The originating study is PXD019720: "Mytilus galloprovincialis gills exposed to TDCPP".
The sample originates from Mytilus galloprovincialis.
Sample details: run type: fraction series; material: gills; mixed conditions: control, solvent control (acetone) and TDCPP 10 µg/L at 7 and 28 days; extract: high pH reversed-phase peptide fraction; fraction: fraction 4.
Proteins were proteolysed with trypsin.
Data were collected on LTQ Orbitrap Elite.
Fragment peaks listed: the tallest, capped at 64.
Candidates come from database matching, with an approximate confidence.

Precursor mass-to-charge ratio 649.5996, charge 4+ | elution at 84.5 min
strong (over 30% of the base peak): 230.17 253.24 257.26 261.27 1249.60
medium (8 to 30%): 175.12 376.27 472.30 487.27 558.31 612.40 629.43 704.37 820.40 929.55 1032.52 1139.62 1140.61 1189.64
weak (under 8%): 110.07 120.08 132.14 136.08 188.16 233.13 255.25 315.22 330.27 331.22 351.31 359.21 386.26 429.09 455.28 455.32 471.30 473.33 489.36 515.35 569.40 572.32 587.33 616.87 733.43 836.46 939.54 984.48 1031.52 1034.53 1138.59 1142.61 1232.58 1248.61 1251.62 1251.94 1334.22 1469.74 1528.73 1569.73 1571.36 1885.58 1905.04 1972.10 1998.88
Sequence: [+229.1629]-EQAFDK[+229.1629]NDPYANDPK[+229.1629]R (high)
Modified residues: a TMT 6/10/11-plex tag on the N-terminus, a TMT 6/10/11-plex tag on K6 and a TMT 6/10/11-plex tag on K15; Molecular formula: C106[13C]12H182N27[15N]3O35; Calculated mass: 2594.3697 Da; Precursor mass error: -0.2 ppm; Matched intensity: 28%; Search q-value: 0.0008; Source protein: Sulfite oxidase (MGAL_10B073929, A0A8B6CNQ4); Taxon: Mytilus galloprovincialis; Order taken from the database: F4-D5, K6-D8, P9-Y10, A11-D13
Annotated peaks: 230.17 is tag ion | 820.40 is b5 | 1032.52 is b14++ | 175.12 is y1 | 629.43 is y3 | 1189.64 is y8 | 612.40 is y3-NH3 | 558.31 is b3 | 929.55 is y6 | 487.27 is b2 | 359.21 is b1 | 331.22 is a1 | 587.33 is internal DK[+229.1629]N | 515.35 is y2-NH3 | 315.22 is y3++ | 136.08 is Imm-Y | 120.08 is Imm-F